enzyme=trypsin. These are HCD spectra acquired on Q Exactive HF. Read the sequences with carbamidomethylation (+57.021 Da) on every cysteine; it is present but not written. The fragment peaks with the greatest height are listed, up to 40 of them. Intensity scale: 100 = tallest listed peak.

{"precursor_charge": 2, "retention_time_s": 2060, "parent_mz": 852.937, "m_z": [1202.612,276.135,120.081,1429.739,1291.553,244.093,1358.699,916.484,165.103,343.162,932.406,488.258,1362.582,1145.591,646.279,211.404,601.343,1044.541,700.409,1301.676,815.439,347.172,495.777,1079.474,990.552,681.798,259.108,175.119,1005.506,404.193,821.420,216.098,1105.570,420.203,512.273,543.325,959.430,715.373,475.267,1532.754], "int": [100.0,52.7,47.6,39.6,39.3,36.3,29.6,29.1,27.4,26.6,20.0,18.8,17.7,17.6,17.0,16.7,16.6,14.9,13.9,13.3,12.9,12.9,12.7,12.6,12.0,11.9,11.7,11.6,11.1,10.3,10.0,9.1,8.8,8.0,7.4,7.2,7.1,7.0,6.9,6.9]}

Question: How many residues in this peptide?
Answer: Length: 16 residues.

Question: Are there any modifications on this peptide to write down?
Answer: No modifications to list.

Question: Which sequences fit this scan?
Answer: FQAGVGTQTDVINAQR
Match confidence: high, 99%
Next best: none close

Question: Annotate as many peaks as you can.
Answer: 175.119 (y1 +R), 488.258 (y4 +NAQ), 601.343 (y5 +I), 700.409 (y6 +V), 815.439 (y7 +D), 916.484 (y8 +T), 1044.541 (y9 +Q), 1145.591 (y10 +T), 1202.612 (y11 +G), 1301.676 (y12 +V), 1358.699 (y13 +G), 1429.739 (y14 +A), 715.373 (y14(2+)), 276.135 (b2 +FQ), 347.172 (b3 +A), 404.193 (b4 +G), 259.108 (b2-NH3), 120.081 (imm(F))

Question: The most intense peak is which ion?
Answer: Assignment for m/z 1202.612: y11, i.e. the last 11 residues (GTQTDVINAQR), charge 1+.

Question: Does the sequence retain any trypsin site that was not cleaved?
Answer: None were missed.